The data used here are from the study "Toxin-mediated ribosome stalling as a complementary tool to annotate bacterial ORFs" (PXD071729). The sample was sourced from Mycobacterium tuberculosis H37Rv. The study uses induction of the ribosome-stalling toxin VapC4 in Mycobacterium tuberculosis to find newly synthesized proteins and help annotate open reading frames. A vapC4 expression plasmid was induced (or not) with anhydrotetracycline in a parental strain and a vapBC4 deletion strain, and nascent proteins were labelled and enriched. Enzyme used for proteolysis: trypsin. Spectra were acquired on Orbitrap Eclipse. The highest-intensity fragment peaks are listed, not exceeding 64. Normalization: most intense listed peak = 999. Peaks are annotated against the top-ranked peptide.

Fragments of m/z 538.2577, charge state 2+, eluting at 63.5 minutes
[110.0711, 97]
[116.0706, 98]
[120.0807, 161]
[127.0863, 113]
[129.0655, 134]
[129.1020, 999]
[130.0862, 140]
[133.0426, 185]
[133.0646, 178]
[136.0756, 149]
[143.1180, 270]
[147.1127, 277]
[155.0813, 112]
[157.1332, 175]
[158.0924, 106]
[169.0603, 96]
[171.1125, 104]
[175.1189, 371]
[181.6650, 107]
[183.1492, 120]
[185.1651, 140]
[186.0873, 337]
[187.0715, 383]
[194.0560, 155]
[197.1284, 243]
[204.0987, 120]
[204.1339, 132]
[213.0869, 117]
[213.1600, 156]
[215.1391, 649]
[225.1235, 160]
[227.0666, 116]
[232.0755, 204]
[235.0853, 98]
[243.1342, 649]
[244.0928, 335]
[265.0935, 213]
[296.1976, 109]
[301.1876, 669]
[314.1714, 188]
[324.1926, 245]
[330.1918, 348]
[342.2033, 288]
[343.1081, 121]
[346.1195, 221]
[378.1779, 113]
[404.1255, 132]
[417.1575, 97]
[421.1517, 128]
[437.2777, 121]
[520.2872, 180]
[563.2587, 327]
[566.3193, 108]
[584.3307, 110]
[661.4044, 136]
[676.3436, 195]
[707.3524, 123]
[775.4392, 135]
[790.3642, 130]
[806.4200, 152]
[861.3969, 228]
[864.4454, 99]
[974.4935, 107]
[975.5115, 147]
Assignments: 204.0987 y2; 421.1517 y4; 243.1342 b2; 342.2033 b3; 584.3307 b5; 186.0873 y2-18; 187.0715 y2-17; 244.0928 y3-17; 404.1255 y4-17; 225.1235 b2-18; 324.1926 b3-18; 437.2777 b4-18; 566.3193 b5-18; 215.1391 a2; 314.1714 internal LEA; 346.1195 internal C(+57.02)GQ; 417.1575 internal AC(+57.02)GQ; 133.0426 immonium C(cam)
ID: ELVLEAC(+57.02)GQG
Estimated confidence: very strong, 99%
Lower-ranked matches: none
Monoisotopic mass: 1074.5016 Da
Precursor error: -0.7 ppm
Intensity explained: 34%
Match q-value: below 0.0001
Protein match: Aspartyl/glutamyl-tRNA(Asn/Gln) amidotransferase subunit B (gatB, P9WN61)
Protein positions: 500-509
Species: Mycobacterium tuberculosis
Residues whose order the peaks leave open: E1-L2, L4-E5, C7-G8, Q9-G10